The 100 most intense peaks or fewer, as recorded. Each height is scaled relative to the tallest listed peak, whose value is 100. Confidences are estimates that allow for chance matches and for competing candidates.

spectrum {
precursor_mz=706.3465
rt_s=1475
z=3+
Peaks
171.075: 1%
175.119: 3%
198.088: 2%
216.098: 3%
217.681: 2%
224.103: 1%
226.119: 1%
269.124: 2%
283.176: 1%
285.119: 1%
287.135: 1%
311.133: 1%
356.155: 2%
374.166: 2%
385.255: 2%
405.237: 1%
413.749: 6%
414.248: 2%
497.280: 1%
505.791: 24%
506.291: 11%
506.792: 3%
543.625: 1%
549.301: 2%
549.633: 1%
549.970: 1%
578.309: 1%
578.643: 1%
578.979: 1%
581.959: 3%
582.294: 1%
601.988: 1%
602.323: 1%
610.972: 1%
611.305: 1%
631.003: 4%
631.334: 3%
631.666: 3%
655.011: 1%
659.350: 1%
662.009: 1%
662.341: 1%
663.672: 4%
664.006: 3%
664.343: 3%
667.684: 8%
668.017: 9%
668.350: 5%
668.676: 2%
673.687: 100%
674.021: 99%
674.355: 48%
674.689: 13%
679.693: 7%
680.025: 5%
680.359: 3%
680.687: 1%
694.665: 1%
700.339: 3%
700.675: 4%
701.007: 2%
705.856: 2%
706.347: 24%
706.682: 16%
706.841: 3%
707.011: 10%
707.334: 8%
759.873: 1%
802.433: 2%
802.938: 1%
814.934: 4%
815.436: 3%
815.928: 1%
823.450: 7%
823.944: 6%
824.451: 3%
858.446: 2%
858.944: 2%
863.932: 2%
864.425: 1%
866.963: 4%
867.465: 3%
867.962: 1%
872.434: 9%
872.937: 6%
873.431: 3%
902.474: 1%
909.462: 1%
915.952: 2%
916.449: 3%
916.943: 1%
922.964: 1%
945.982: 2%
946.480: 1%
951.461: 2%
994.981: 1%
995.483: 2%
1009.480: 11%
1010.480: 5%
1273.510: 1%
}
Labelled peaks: 175.119 y1+ | 385.255 y3+ | 413.749 y7++ | 505.791 y9++ | 759.873 y13++ | 872.434 y15++ | 915.952 y16++ | 951.461 y17++ | 994.981 y18++ | 216.098 b3+ | 287.135 b4+ | 374.166 b5+ | 405.237 y7-NH3++ | 497.280 y9-NH3++ | 823.450 y15-H3PO4++ | 863.932 y15-NH3++ | 866.963 y16-H3PO4++ | 902.474 y17-H3PO4++ | 198.088 b3-H2O+ | 269.124 b4-H2O+ | 356.155 b5-H2O+ | 1009.480 b11-H3PO4+ | 922.964 b19-H3PO4++ | 673.687 prec-H3PO4+++ | 700.339 prec-H2O+++ | 706.347 prec+++ | 226.119 int PQ | 414.248 y7++ M+1 | 506.291 y9++ M+1 | 506.792 y9++ M+2 | 674.021 prec-H3PO4+++ M+1 | 674.355 prec-H3PO4+++ M+2 | 674.689 prec-H3PO4+++ M+3 | 700.675 prec-H2O+++ M+1 | 701.007 prec-H2O+++ M+2 | 706.682 prec+++ M+1 | 707.011 prec+++ M+2 | 823.944 y15-H3PO4++ M+1 | 824.451 y15-H3PO4++ M+2 | 867.465 y16-H3PO4++ M+1 | 867.962 y16-H3PO4++ M+2 | 872.937 y15++ M+1 | 873.431 y15++ M+2 | 916.449 y16++ M+1 | 916.943 y16++ M+2 | 995.483 y18++ M+1 | 1010.480 b11-H3PO4+ M+1
Peptide: GASASPQGRQS[Phospho]PSPSTRPIR (more likely than not)

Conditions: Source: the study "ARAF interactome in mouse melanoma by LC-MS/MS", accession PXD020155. The sample originates from Mus musculus. The digesting enzyme was trypsin. Peptides were fragmented with HCD and the spectra were recorded on Q Exactive HF-X.